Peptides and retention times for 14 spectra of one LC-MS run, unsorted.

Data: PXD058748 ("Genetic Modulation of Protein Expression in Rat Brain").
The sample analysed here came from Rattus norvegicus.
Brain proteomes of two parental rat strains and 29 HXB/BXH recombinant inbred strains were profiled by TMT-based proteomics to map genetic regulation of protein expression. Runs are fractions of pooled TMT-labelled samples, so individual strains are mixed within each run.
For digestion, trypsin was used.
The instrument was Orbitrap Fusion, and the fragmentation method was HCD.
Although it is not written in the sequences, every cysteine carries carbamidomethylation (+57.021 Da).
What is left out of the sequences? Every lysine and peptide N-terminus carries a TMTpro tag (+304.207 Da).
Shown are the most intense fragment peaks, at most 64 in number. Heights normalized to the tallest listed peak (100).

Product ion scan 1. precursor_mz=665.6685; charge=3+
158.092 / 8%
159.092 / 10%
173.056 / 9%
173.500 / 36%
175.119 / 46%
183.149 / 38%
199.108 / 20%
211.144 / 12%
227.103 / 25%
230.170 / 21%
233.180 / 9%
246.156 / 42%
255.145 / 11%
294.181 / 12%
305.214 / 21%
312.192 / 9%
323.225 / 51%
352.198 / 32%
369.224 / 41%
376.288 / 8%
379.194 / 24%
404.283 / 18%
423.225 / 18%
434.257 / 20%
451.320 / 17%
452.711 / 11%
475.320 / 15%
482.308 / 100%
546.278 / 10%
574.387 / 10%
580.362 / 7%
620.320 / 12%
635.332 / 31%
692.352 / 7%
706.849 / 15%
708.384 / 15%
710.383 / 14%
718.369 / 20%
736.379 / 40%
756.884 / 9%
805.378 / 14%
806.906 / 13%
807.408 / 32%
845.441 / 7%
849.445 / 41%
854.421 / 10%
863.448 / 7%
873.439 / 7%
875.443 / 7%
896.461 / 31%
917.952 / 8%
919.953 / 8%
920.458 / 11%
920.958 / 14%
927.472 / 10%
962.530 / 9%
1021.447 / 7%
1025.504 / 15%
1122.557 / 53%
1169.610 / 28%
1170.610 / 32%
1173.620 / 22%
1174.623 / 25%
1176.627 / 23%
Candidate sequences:
1. ESNTHPEWSFTTVR (near certain)
Ion assignments:
y1 175.119
y6 710.383
y7 896.461
y8 1025.504
y9 1122.557
b1 434.257
b3 635.332
b4 736.379
b5 873.439
y1-NH3 158.092
b4-H2O 718.369
a4 708.384
a5 845.441
imm(W) 159.092
tag ion 305.214
Eluted at 41.3 min

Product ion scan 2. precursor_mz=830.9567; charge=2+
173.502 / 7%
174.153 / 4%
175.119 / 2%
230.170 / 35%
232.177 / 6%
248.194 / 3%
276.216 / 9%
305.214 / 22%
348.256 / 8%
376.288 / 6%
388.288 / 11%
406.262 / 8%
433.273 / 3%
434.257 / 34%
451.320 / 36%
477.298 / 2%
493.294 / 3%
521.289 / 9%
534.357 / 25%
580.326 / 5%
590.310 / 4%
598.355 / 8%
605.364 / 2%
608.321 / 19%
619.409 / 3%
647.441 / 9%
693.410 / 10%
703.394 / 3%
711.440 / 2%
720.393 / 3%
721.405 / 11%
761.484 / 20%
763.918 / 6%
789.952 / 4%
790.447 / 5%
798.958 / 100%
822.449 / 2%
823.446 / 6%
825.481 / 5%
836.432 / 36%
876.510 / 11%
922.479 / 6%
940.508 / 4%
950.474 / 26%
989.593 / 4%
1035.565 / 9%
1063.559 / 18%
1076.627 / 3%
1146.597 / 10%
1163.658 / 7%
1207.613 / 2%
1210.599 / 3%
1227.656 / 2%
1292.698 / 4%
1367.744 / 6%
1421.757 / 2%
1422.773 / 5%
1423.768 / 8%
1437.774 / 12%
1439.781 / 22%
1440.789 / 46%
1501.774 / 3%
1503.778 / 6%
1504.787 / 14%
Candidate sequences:
1. ESSIDNLM[Oxidation]K (near certain)
Ion assignments:
y1 451.320
y2 598.355
y3 711.440
y4 825.481
y5 940.508
y8 1227.656
b1 434.257
b2 521.289
b3 608.321
b4 721.405
b5 836.432
b6 950.474
b7 1063.559
b8 1210.599
y2-CH4SO 534.357
y3-CH4SO 647.441
y4-CH4SO 761.484
y5-CH4SO 876.510
y6-CH4SO 989.593
y7-CH4SO 1076.627
y8-CH4SO 1163.658
b3-H2O 590.310
b4-H2O 703.394
b8-CH4SO 1146.597
a1 406.262
a2 493.294
a3 580.326
a4 693.410
a6 922.479
a7 1035.565
prec-CH4SO++ 798.958
prec-NH3++ 822.449
tag ion 305.214
Eluted at 37.3 min

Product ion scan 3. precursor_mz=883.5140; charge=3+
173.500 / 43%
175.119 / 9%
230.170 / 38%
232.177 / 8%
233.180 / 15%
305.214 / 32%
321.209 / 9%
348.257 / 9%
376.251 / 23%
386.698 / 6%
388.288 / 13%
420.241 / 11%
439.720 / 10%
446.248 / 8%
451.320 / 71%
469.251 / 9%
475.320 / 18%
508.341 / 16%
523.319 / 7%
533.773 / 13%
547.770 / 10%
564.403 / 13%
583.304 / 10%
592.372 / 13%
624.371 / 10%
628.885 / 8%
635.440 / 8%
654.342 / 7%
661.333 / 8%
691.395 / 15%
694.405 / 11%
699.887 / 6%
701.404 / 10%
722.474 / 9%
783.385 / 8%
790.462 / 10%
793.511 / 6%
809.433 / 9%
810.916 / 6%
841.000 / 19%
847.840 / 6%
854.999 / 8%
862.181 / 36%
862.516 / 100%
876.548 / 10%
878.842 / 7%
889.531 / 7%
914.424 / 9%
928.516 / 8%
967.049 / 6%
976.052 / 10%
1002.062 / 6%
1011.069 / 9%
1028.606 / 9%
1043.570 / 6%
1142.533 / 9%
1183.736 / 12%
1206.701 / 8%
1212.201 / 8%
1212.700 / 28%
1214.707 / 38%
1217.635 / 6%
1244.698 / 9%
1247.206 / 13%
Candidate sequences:
1. AVSEVVRPASTPPIM[Oxidation]ASAIK (near certain)
Ion assignments:
y1 451.320
y2 564.403
y3 635.440
y4 722.474
y5 793.511
y9++ 624.371
b1 376.251
b2 475.320
b4 691.395
b5 790.462
b6 889.531
b7++ 523.319
b11++ 701.404
b14++ 854.999
b15++ 928.516
y6-CH4SO 876.548
y9-CH4SO 1183.736
y9-CH4SO++ 592.372
b7-NH3 1028.606
a1 348.257
prec-CH4SO+++ 862.181
tag ion 305.214
prec-CH4SO+++ 13C 862.516
Eluted at 59.6 min

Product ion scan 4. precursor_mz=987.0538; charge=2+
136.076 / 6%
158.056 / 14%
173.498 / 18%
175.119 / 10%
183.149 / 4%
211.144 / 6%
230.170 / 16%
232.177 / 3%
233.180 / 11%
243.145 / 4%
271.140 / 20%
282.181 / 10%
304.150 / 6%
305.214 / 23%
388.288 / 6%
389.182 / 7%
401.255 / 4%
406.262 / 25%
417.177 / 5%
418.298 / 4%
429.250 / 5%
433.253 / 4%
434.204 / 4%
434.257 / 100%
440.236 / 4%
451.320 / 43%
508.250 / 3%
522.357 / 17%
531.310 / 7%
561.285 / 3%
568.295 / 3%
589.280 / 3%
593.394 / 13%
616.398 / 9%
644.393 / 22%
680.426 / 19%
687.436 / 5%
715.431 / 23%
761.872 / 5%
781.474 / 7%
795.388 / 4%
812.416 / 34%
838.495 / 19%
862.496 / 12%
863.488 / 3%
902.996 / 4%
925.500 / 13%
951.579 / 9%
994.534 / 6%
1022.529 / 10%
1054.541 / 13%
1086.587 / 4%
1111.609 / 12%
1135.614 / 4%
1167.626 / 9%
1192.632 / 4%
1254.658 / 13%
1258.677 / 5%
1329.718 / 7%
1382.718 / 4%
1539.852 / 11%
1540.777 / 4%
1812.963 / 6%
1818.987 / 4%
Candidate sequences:
1. EPLAFCLGTSAAK (near certain)
Ion assignments:
y1 451.320
y2 522.357
y3 593.394
y4 680.426
y5 781.474
y6 838.495
y7 951.579
y8 1111.609
y9 1258.677
y10 1329.718
y12 1539.852
b1 434.257
b2 531.310
b3 644.393
b4 715.431
b5 862.496
b6 1022.529
b7 1135.614
b8 1192.632
a1 406.262
a3 616.398
a4 687.436
a6 994.534
internal-PL-CO 183.149
internal-PL 211.144
internal-PLA 282.181
internal-PLAF 429.250
internal-PLAFC 589.280
tag ion 305.214
Eluted at 73.3 min

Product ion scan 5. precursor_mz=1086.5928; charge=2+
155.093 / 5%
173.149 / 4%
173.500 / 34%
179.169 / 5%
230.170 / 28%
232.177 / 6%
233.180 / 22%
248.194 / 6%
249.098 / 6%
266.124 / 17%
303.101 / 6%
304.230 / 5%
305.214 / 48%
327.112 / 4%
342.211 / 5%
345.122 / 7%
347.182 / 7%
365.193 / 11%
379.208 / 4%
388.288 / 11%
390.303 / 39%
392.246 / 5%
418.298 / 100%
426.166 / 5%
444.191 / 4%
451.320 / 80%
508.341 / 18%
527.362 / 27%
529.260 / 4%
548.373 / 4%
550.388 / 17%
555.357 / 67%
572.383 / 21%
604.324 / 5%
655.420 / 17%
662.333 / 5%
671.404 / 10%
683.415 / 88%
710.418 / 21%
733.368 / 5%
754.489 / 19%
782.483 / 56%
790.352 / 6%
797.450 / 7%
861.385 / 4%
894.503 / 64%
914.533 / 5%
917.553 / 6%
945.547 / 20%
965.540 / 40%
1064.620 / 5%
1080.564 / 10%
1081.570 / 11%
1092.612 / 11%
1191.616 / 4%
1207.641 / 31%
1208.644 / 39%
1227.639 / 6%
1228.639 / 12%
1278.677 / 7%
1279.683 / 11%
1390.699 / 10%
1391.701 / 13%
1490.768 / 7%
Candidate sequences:
1. LHQVYFDAPSCVK (near certain)
Ion assignments:
y1 451.320
y2 550.388
y3 710.418
y4 797.450
y5 894.503
y6 965.540
y7 1080.564
y8 1227.639
y9 1390.699
b1 418.298
b2 555.357
b3 683.415
b4 782.483
b5 945.547
b6 1092.612
b7 1207.641
b7++ 604.324
b8 1278.677
a1 390.303
a2 527.362
a3 655.420
a4 754.489
a5 917.553
a6 1064.620
internal-HQ 266.124
internal-PSC-H2O 327.112
internal-PSC 345.122
internal-HQV 365.193
internal-YFD 426.166
internal-PSCV 444.191
tag ion 305.214
y7 13C 1081.570
b7 13C 1208.644
y9 13C 1391.701
Eluted at 53.7 min

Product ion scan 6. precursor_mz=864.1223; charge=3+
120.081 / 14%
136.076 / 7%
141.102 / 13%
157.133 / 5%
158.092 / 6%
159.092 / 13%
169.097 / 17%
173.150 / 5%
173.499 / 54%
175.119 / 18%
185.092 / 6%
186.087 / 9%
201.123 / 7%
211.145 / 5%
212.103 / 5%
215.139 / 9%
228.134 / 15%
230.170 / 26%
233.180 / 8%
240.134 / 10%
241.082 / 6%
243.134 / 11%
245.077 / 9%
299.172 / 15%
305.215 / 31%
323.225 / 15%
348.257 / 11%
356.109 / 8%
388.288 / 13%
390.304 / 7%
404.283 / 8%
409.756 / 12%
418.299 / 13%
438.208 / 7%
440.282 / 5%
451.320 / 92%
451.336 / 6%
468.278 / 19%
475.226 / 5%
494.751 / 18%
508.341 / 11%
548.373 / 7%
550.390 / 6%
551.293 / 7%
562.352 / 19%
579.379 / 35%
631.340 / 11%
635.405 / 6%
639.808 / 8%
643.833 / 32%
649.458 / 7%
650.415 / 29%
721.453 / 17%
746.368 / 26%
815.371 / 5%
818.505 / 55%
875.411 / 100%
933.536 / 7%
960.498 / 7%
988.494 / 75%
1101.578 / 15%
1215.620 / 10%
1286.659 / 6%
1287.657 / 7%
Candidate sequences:
1. YYDEIINALEEDPAAQK (near certain)
Ion assignments:
y1 451.320
y2 579.379
y3 650.415
y4 721.453
y5 818.505
y5++ 409.756
y6 933.536
b1 468.278
b2 631.340
b3 746.368
b4 875.411
b5 988.494
b6 1101.578
b7 1215.620
b8 1286.659
y2-NH3 562.352
a1 440.282
a5 960.498
internal-PA-CO 141.102
internal-NA-CO 158.092
internal-PA 169.097
internal-NA 186.087
internal-EI-CO 215.139
internal-IN 228.134
internal-PAA 240.134
internal-EI 243.134
internal-DE 245.077
internal-INA 299.172
imm(Y) 136.076
tag ion 305.215
b8 13C 1287.657
Eluted at 93.5 min

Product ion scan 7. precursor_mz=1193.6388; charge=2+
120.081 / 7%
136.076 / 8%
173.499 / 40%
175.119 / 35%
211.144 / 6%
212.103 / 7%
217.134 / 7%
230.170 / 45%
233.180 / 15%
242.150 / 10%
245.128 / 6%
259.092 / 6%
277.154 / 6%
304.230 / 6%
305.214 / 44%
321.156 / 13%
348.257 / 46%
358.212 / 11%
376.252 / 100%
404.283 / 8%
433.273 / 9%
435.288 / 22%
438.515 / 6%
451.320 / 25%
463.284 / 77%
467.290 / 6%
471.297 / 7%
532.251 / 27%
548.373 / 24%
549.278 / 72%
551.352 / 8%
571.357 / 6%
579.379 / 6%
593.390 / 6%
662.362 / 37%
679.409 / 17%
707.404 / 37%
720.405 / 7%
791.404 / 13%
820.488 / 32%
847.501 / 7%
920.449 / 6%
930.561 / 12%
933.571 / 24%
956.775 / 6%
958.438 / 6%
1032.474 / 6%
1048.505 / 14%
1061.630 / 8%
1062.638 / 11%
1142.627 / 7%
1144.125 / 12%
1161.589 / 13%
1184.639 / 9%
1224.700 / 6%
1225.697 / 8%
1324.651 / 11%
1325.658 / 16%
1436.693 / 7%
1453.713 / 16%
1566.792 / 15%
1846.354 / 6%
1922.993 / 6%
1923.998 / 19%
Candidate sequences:
1. ASPFLLQYIQEEIPNYR isolated at M+1 (very likely)
Ion assignments:
y1 175.119
y4 549.278
y5 662.362
y6 791.404
y7 920.449
y8 1048.505
y9 1161.589
y10 1324.651
y15 1922.993
b1 376.252
b2 463.284
b4 707.404
b5 820.488
b6 933.571
b7 1061.630
b8 1224.700
y2-NH3 321.156
y4-NH3 532.251
a1 348.257
a2 435.288
a4 679.409
prec-NH3++ 1184.639
internal-IP 211.144
internal-PN 212.103
internal-PF-CO 217.134
internal-LQ 242.150
internal-PF 245.128
internal-EE 259.092
internal-YI 277.154
internal-PFL 358.212
internal-PFLL 471.297
imm(F) 120.081
imm(Y) 136.076
tag ion 305.214
b7 13C 1062.638
b8 13C 1225.697
y10 13C 1325.658
y15 13C 1923.998
Eluted at 96.0 min

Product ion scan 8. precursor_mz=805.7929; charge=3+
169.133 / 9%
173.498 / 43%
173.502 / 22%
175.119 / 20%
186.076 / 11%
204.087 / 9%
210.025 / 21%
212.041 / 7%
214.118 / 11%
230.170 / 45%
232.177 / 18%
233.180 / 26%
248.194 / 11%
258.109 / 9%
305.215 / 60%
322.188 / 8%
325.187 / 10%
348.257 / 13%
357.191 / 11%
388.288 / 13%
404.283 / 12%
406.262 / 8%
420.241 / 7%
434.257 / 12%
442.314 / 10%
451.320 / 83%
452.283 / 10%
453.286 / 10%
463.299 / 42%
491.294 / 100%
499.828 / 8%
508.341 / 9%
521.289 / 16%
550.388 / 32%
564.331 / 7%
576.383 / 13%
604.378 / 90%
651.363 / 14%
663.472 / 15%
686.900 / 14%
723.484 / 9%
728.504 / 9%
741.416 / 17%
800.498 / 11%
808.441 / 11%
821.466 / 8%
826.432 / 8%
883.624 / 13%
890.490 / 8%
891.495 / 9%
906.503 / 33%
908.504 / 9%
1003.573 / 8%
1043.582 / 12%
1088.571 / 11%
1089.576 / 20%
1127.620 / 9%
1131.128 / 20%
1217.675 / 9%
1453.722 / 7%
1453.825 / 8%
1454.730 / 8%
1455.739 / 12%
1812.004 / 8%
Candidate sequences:
1. WLPVQDSGTEDKK (near certain)
Ion assignments:
y1 451.320
y2 883.624
y2++ 442.314
y3++ 499.828
y7++ 686.900
y9++ 808.441
y11 1812.004
y11++ 906.503
b1 491.294
b2 604.378
b4 800.498
b6 1043.582
a1 463.299
a2 576.383
internal-PVQ 325.187
tag ion 305.215
Eluted at 55.2 min

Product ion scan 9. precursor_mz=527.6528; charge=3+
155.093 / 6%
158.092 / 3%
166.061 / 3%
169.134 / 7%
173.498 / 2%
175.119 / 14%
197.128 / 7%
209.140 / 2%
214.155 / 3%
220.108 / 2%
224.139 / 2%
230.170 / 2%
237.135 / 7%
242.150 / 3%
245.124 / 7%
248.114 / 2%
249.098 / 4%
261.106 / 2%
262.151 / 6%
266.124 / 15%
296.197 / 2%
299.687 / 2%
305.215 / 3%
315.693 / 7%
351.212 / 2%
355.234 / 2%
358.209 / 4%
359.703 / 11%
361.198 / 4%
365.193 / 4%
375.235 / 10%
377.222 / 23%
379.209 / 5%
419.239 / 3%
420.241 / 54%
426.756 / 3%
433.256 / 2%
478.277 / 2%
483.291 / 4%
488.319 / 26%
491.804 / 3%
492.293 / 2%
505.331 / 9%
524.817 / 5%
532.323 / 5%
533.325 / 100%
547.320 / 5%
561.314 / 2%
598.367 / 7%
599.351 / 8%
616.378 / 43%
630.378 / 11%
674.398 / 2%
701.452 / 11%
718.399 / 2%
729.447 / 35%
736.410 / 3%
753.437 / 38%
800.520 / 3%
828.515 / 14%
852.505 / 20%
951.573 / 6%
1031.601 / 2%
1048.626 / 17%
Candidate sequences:
1. DIPVVHQLLSR (near certain)
Ion assignments:
y1 175.119
y2 262.151
y3 375.235
y4 488.319
y5 616.378
y6 753.437
y6++ 377.222
y7 852.505
y7++ 426.756
y8 951.573
y9 1048.626
y9++ 524.817
b1 420.241
b2 533.325
b3 630.378
b4 729.447
b5 828.515
b6++ 483.291
b7++ 547.320
y1-NH3 158.092
y2-NH3 245.124
y3-NH3 358.209
y5-H2O 598.367
y5-NH3 599.351
y5-H2O++ 299.687
y6-NH3 736.410
y9-NH3 1031.601
a2 505.331
a4 701.452
a5 800.520
internal-PV-CO 169.134
internal-PV 197.128
internal-VH-CO 209.140
internal-QL-CO 214.155
internal-VH 237.135
internal-QL 242.150
internal-HQ 266.124
internal-PVV 296.197
internal-QLL 355.234
internal-VHQ 365.193
internal-HQL 379.209
internal-PVVH 433.256
internal-VHQL 478.277
internal-HQLL 492.293
internal-PVVHQ 561.314
internal-PVVHQL 674.398
tag ion 305.215
Eluted at 68.8 min

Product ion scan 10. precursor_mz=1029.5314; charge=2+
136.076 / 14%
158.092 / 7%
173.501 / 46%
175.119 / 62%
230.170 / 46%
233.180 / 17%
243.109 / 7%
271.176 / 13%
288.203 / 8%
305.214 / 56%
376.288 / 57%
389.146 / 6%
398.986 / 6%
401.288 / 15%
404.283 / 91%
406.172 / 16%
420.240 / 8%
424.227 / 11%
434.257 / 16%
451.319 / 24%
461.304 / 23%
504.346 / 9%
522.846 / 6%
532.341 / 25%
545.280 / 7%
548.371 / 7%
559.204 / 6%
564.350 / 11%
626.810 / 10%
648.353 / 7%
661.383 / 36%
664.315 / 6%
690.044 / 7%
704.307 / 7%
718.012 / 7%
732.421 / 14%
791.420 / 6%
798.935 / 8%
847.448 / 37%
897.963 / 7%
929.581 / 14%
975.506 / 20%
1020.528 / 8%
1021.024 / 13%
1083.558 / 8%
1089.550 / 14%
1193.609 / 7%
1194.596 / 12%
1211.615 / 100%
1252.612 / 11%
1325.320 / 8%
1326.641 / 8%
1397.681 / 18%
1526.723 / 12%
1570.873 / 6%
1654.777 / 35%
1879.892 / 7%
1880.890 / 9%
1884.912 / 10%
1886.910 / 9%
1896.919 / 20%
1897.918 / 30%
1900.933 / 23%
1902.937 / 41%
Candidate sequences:
1. VGAEADQNYQNYILR (near certain)
Ion assignments:
y1 175.119
y2 288.203
y3 401.288
y4 564.350
y8 1083.558
y9 1211.615
y10 1326.641
y11 1397.681
y12 1526.723
y14 1654.777
b1 404.283
b2 461.304
b3 532.341
b4 661.383
b5 732.421
b6 847.448
b7 975.506
b8 1089.550
b9 1252.612
y1-NH3 158.092
y2-NH3 271.176
y9-NH3 1194.596
a1 376.288
a3 504.346
prec-H2O++ 1020.528
prec-NH3++ 1021.024
internal-QN 243.109
internal-QNY 406.172
imm(Y) 136.076
tag ion 305.214
Eluted at 56.8 min

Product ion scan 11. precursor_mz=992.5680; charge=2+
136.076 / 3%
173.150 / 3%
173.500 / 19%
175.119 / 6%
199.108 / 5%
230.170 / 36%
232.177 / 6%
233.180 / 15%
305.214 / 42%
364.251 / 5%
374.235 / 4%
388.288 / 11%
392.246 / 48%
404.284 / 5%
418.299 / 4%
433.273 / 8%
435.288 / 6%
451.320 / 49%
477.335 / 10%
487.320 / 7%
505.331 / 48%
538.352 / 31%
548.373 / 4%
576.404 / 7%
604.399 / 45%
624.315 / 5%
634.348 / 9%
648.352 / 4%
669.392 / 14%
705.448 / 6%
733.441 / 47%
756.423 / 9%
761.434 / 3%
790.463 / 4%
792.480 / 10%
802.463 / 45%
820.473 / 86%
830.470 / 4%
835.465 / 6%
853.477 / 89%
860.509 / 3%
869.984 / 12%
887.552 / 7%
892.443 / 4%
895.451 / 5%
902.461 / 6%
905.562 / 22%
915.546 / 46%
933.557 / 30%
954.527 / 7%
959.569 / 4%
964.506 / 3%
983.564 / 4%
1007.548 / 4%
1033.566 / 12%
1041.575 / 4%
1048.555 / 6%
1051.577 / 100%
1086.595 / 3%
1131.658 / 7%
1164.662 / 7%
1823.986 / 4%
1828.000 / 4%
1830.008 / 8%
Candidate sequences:
1. SLVESIPTPSMSK (near certain)
Ion assignments:
y1 451.320
y2 538.352
y3 669.392
y4 756.423
y5 853.477
y6 954.527
y7 1051.577
y8 1164.662
b1 392.246
b2 505.331
b3 604.399
b4 733.441
b5 820.473
b6 933.557
b8 1131.658
y5-H2O 835.465
y7-H2O 1033.566
b2-H2O 487.320
b5-H2O 802.463
b6-H2O 915.546
a1 364.251
a2 477.335
a3 576.404
a4 705.448
a5 792.480
a6 905.562
prec-H2O++ 983.564
internal-PT 199.108
tag ion 305.214
Eluted at 70.9 min

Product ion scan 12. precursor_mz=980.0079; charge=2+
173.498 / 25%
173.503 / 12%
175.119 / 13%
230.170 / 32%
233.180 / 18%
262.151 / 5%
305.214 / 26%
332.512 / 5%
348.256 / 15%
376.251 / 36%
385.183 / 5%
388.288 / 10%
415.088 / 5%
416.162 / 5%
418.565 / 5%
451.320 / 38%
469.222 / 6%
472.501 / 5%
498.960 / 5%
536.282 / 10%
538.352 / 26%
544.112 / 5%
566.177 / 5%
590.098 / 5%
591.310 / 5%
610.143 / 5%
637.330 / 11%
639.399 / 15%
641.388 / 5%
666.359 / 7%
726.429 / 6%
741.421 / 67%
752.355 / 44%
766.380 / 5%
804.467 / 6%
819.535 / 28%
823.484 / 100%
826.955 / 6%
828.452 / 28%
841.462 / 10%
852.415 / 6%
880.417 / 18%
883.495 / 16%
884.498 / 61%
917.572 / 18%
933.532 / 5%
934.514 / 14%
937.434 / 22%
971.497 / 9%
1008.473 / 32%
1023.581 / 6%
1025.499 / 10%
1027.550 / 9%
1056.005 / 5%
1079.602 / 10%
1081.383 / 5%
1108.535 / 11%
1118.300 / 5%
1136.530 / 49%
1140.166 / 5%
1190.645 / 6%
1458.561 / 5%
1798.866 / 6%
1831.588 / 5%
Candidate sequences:
1. ACTDQGAQPSTSK (near certain)
Ion assignments:
y1 451.320
y2 538.352
y3 639.399
y4 726.429
y5 823.484
y8 1079.602
b1 376.251
b2 536.282
b3 637.330
b4 752.355
b5 880.417
b6 937.434
b7 1008.473
b8 1136.530
y6-H2O 933.532
y6-NH3 934.514
a1 348.256
a5 852.415
a8 1108.535
prec-NH3++ 971.497
internal-QGAQ 385.183
tag ion 305.214
Eluted at 15.7 min

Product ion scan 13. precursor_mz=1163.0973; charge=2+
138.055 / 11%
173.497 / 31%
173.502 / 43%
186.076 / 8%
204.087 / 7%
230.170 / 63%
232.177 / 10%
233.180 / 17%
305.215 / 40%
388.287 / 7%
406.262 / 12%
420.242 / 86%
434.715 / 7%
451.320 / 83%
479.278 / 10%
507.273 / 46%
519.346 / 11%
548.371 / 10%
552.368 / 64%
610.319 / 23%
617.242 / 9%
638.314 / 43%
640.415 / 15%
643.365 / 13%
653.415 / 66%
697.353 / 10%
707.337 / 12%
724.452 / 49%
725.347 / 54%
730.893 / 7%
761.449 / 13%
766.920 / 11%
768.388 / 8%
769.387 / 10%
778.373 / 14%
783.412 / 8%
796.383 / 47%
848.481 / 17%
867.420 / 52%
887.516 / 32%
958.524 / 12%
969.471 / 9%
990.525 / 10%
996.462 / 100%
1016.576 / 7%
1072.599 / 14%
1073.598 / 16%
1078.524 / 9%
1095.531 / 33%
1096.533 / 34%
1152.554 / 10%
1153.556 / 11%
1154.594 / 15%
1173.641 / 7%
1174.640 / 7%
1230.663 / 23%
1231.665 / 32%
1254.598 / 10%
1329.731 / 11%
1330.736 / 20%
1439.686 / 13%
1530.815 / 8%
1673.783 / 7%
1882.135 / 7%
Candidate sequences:
1. DSMSAAEVGTGQYATTK (near certain)
Ion assignments:
y1 451.320
y2 552.368
y3 653.415
y4 724.452
y5 887.516
y7 1072.599
y8 1173.641
y9 1230.663
y10 1329.731
b1 420.242
b2 507.273
b3 638.314
b4 725.347
b5 796.383
b6 867.420
b7 996.462
b8 1095.531
b9 1152.554
b4-H2O 707.337
b5-H2O 778.373
a2 479.278
a3 610.319
a4 697.353
a5 768.388
prec-NH3++ 1154.594
tag ion 305.215
y7 13C 1073.598
b8 13C 1096.533
b9 13C 1153.556
y8 13C 1174.640
y9 13C 1231.665
Eluted at 39.5 min

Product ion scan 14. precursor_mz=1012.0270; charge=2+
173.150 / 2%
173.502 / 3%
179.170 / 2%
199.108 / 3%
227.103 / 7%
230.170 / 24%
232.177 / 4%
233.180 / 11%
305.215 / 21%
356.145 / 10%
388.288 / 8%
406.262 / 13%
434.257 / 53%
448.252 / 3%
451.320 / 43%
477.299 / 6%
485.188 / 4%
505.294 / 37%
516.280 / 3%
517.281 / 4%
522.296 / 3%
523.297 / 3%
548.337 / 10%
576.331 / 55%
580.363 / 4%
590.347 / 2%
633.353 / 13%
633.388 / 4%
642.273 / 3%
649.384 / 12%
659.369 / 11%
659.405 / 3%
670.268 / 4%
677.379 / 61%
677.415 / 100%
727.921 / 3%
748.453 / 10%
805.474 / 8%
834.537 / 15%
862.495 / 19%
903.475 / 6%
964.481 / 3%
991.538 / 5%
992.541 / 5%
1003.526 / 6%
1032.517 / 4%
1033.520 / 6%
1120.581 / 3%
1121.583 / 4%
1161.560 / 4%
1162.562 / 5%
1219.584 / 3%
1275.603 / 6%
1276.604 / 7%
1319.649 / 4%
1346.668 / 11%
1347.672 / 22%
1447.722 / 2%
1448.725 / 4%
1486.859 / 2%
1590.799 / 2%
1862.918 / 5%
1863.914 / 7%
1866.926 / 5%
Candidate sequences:
1. EAATPEEEGGAPEK (near certain)
Ion assignments:
y1 451.320
y2 580.363
y3 677.415
y4 748.453
y5 805.474
y6 862.495
y7 991.538
y8 1120.581
y10 1346.668
y11 1447.722
b1 434.257
b2 505.294
b3 576.331
b4 677.379
b6 903.475
b7 1032.517
b8 1161.560
b10 1275.603
y3-H2O 659.405
b4-H2O 659.369
a1 406.262
a2 477.299
a3 548.337
a4 649.384
internal-TP 199.108
internal-PE 227.103
internal-PEE 356.145
internal-PEEE 485.188
tag ion 305.215
y7 13C 992.541
y8 13C 1121.583
b8 13C 1162.562
b10 13C 1276.604
y11 13C 1448.725
Eluted at 22.1 min